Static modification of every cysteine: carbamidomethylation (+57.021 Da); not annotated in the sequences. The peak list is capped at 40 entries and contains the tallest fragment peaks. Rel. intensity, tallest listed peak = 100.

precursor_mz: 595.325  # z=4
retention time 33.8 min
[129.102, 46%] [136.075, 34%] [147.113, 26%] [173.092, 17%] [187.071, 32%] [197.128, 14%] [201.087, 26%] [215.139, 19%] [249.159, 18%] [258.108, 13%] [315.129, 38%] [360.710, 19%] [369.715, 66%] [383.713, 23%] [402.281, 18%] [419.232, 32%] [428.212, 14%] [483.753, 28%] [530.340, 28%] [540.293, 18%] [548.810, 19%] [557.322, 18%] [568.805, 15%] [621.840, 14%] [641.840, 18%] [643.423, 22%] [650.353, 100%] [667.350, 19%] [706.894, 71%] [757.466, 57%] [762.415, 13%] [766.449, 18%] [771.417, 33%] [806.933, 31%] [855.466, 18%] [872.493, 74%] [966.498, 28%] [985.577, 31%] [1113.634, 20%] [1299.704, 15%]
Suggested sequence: KKHADSVAELGEQIDNLQRVK, probability 99%
Mods: none | Elemental formula: C101H172N32O34 | Matched intensity: 84% | Bonds covered: 15 of 20
Ions assigned:
129.102: b2++
147.113: y1
173.092: int AE-CO
187.071: int AD
201.087: int AE
258.108: int EQ
315.129: int GEQ
383.713: b7++
402.281: y3
419.232: b8++
428.212: int LGEQ
483.753: b9++
530.340: y4
540.293: b10++
548.810: y9-NH3++
557.322: y9++
568.805: b11++
621.840: y10++
641.840: y11-NH3++
643.423: y5
650.353: y11++
667.350: b6
706.894: y12++
757.466: y6
762.415: y13-H2O++
771.417: y13++
806.933: y14++
855.466: y7-NH3
872.493: y7
966.498: b9
985.577: y8
1113.634: y9
1299.704: y11

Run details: The sample was obtained from Homo sapiens. Experimental condition: clinical group: histologically normal; time: fetal; material: heart; extract: basic reversed-phase peptide fractionation; method: basic reversed-phase fractionation, LTQ Orbitrap Elite; fraction: 15. The digestion used trypsin. The data were collected using HCD fragmentation.